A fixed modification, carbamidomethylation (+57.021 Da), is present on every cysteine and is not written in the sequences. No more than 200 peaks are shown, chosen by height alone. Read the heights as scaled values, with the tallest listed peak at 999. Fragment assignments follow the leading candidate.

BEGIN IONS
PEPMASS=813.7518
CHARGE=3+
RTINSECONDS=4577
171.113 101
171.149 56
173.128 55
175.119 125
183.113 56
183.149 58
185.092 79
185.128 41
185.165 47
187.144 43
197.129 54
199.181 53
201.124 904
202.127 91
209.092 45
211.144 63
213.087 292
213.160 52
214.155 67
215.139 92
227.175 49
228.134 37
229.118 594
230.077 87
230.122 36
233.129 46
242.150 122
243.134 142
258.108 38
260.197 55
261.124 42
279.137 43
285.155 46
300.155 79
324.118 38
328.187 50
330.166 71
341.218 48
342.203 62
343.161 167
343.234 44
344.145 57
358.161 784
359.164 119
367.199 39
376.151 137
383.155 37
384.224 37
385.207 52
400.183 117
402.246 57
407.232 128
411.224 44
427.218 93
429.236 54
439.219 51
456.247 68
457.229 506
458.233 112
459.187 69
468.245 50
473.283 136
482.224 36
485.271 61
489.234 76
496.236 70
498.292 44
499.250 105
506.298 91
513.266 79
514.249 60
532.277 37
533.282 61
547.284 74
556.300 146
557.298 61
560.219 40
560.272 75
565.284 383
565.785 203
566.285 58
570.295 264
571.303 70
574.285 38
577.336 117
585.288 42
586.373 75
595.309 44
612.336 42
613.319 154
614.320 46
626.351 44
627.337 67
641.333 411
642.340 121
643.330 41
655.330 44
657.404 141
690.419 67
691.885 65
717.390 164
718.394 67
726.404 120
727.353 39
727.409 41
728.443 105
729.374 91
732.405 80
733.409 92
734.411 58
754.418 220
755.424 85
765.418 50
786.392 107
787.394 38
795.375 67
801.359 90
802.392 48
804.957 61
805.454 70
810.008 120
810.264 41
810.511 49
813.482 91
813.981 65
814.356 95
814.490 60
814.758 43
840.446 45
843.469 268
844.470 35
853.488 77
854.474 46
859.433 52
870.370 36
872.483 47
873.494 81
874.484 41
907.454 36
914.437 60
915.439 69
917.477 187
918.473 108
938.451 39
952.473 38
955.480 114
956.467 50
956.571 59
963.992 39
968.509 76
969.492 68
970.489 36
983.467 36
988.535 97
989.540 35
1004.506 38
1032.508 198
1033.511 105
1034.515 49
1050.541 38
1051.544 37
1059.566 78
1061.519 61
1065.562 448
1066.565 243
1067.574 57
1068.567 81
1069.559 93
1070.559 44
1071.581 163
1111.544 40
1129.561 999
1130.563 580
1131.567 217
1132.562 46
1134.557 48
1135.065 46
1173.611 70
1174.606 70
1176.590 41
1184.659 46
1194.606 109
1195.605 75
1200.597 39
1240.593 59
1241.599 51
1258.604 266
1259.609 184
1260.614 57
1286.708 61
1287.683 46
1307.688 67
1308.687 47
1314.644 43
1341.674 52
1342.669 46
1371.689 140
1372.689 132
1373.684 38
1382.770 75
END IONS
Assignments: int GI = 171.113, int PD-CO = 185.092, int LA = 185.128, int LL-CO = 199.181, a2 = 201.124, a2 isotope = 202.127, int PD = 213.087, int IE-CO = 215.139, int LL = 227.175, int IN = 228.134, b2 = 229.118, int ND = 230.077, b2 isotope = 230.122, int IE = 243.134, y2 = 260.197, int GIN = 285.155, int EVV = 328.187, a3 = 330.166, int IEV = 342.203, int IND = 343.161, y3-CH4SO = 343.234, b3 = 358.161, b3 isotope = 359.164, int PDY = 376.151, int VGIN = 384.224, int EVVG = 385.207, int GIND = 400.183, y3 = 407.232, a4 = 429.236, b4-H2O = 439.219, int INDL = 456.247, b4 = 457.229, b4 isotope = 458.233, int PDYL = 489.234, y4-CH4SO = 506.298, y9-CH4SO++ = 533.282, b5 = 556.300, b5 isotope = 557.298, int PDYLA = 560.272, y9++ = 565.284, y9++ isotope = 565.785, y9++ 2nd isotope = 566.285, y4 = 570.295, y4 isotope = 571.303, y5-CH4SO = 577.336, b6-H2O = 595.309, b6 = 613.319, b6 isotope = 614.320, y5 = 641.333, y5 isotope = 642.340, y6-CH4SO = 690.419, b7 = 726.404, b7 isotope = 727.409, y6 = 754.418, y6 isotope = 755.424, b8 = 840.446, y7-CH4SO = 853.488, y7 = 917.477, y7 isotope = 918.473, b9-NH3 = 938.451, b9 = 955.480, y8-CH4SO = 968.509, y8 = 1032.508, y8 isotope = 1033.511, y8 2nd isotope = 1034.515, b10-H2O = 1050.541, b10-H2O isotope = 1051.544, y9-CH4SO = 1065.562, y9-CH4SO isotope = 1066.565, y9-CH4SO 2nd isotope = 1067.574, b10 = 1068.567, y9-H2O = 1111.544, y9 = 1129.561, y9 isotope = 1130.563, y9 2nd isotope = 1131.567, y9 3rd isotope = 1132.562, y10-CH4SO = 1194.606, y10-CH4SO isotope = 1195.605, y10-H2O = 1240.593, y10-H2O isotope = 1241.599, y10 = 1258.604, y10 isotope = 1259.609, y10 2nd isotope = 1260.614, y11-CH4SO = 1307.688, y11-CH4SO isotope = 1308.687, y11 = 1371.689, y11 isotope = 1372.689, y11 2nd isotope = 1373.684
Shortlist:
- DIEVVGINDLLEPDYLAYM(ox)LK (prob. 99%)
Mass error: +1.8 ppm | Cleavages seen: 18 of 20 | Protein match: Glyceraldehyde-3-phosphate dehydrogenase (gapA, Q0K700) | Location: 27-47 | Measured neutral mass: 2438.234 Da

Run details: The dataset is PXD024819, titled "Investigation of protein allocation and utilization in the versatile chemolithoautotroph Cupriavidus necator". Organism of origin: Cupriavidus necator H16. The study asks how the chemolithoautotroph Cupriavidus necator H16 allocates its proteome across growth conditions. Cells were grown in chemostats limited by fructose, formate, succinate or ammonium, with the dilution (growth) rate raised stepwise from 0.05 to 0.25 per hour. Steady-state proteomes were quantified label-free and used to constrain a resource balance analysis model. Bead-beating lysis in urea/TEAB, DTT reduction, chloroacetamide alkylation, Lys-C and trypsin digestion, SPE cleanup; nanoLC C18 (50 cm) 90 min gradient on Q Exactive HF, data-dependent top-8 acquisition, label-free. Recorded for this sample: strain: H16 (DSM 428); genome: GCA_000009285.2; material: whole cells; setting: chemostat steady state; medium: minimal medium, ammonium limitation (fructose carbon source); dilution rate: 0.20 per hour. Enzyme: trypsin. Data were collected with HCD fragmentation on Q Exactive HF.